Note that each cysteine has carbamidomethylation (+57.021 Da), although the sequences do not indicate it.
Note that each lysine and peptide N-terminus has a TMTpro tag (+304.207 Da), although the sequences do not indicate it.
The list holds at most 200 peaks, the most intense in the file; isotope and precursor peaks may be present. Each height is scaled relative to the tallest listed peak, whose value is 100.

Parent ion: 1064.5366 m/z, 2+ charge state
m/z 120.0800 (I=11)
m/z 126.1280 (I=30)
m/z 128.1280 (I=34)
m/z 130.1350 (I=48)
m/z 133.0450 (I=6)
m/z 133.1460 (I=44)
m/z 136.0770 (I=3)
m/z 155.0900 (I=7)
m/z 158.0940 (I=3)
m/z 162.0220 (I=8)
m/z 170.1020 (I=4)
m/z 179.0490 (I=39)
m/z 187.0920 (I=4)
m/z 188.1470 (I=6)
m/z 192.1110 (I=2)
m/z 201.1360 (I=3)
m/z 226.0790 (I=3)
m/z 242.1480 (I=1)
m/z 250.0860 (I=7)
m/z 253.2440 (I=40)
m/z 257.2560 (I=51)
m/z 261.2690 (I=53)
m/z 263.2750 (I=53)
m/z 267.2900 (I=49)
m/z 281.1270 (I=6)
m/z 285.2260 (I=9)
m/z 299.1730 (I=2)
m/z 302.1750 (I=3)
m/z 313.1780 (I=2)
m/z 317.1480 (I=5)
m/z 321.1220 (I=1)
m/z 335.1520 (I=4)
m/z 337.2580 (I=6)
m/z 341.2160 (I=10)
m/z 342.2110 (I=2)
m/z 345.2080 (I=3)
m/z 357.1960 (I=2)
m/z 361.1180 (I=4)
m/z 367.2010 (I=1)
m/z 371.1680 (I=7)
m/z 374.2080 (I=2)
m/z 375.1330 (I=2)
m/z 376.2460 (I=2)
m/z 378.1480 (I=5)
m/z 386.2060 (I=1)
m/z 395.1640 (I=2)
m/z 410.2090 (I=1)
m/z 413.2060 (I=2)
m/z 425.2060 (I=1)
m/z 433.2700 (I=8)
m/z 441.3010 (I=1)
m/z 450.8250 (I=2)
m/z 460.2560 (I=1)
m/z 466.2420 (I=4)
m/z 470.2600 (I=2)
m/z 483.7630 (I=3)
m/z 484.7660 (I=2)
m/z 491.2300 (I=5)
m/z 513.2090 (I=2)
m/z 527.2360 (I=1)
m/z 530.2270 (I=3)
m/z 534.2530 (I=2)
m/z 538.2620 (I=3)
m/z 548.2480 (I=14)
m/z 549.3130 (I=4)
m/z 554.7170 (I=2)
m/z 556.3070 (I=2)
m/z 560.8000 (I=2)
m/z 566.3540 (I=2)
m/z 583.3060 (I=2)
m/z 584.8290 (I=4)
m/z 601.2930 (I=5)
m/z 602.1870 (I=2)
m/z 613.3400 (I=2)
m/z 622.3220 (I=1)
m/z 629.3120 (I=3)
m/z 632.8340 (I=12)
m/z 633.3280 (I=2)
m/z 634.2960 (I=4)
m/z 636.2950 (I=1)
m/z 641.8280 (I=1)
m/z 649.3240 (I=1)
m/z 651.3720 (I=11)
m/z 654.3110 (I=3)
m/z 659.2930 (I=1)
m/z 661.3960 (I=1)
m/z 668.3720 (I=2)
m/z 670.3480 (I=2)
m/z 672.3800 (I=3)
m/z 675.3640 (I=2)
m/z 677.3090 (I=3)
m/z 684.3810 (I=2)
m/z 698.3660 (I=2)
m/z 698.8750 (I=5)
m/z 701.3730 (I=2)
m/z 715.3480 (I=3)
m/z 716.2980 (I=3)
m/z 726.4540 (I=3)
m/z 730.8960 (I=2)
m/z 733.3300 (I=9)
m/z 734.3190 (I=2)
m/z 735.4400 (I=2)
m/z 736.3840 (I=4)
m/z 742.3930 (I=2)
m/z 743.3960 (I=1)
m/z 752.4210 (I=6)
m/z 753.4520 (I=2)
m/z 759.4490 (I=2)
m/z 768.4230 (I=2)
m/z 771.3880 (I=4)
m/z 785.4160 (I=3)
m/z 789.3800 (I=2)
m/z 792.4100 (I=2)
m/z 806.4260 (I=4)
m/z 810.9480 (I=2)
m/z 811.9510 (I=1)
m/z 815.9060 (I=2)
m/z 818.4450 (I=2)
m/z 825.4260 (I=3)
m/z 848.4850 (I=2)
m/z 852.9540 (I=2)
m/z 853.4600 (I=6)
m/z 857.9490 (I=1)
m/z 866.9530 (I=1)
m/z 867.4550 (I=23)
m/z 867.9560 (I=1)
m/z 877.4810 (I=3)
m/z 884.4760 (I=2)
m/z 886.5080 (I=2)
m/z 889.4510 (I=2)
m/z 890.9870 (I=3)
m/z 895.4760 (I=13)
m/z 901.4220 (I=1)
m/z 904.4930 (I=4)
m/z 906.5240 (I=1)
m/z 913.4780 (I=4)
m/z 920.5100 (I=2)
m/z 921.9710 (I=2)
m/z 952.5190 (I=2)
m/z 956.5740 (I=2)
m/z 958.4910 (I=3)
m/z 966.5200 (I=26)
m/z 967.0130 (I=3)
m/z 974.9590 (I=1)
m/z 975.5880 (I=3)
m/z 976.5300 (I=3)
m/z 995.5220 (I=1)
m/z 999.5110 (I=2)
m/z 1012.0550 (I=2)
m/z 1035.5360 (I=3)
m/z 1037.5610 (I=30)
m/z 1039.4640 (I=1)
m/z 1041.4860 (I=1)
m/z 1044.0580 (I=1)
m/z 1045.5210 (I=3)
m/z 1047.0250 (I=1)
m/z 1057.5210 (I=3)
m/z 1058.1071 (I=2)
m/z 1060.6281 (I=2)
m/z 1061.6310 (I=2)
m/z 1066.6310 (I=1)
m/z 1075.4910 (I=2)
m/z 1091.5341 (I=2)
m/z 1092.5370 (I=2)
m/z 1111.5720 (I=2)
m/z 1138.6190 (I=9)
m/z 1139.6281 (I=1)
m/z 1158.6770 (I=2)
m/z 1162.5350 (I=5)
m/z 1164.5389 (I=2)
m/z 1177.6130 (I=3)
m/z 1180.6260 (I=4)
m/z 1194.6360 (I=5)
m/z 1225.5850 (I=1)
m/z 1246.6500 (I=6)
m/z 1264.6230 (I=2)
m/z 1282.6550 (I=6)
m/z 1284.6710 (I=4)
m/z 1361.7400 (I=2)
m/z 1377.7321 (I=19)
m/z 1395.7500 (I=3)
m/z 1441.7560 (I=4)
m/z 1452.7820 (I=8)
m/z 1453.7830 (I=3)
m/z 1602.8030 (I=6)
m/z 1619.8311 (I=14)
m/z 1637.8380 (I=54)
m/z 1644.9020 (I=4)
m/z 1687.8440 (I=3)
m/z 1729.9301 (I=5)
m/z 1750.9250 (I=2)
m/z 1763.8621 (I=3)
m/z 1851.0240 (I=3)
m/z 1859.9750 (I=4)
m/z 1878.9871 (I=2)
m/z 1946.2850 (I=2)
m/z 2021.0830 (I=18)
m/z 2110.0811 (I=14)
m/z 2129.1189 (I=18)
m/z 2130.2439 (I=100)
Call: QAFTDVATGSLGQGLGAAC - 0.99
Modified residues: only the fixed ones
Calculated monoisotopic mass: 2127.0591 Da
Precursor mass error: -0.2 ppm
Matched intensity: 38%
Cleavages seen: 16 of 18
Taxon: Cricetulus griseus
Assigned peaks:
120.0800  Imm-F
126.1280  reporter ion
128.1280  reporter ion
130.1350  reporter ion
133.1460  reporter ion
179.0490  y1
242.1480  int LGA
250.0860  y2
299.1730  int LGQ
317.1480  int ATGS
321.1220  y3
378.1480  y4
386.2060  int SLGQ
433.2700  b1
491.2300  y5
548.2480  y6
651.3720  b3
659.2930  y7-NH3
716.2980  y8-NH3
733.3300  y8
752.4210  b4
867.4550  b5
966.5200  b6
1037.5610  b7
1091.5341  y12
1092.5370  y12+i
1138.6190  b8
1139.6281  b8+i
1162.5350  y13
1177.6130  b9-H2O
1282.6550  b10
1377.7321  b11-H2O
1395.7500  b11
1452.7820  b12
1453.7830  b12+i
1619.8311  b14-H2O
1637.8380  b14
1750.9250  b15
1878.9871  b17

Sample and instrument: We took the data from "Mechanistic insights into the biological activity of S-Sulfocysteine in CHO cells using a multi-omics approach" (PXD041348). Organism(s): Cricetulus griseus. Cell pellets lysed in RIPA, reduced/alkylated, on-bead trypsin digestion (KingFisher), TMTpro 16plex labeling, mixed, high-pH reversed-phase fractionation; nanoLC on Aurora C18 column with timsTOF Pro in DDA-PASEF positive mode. Sample conditions: run type: fraction series; strain: CHO-K1 GS; material: cells; extract: tryptic peptides, high pH reversed-phase fraction; fraction: fraction 3. The protease used was trypsin. MS instrument: timsTOF Pro.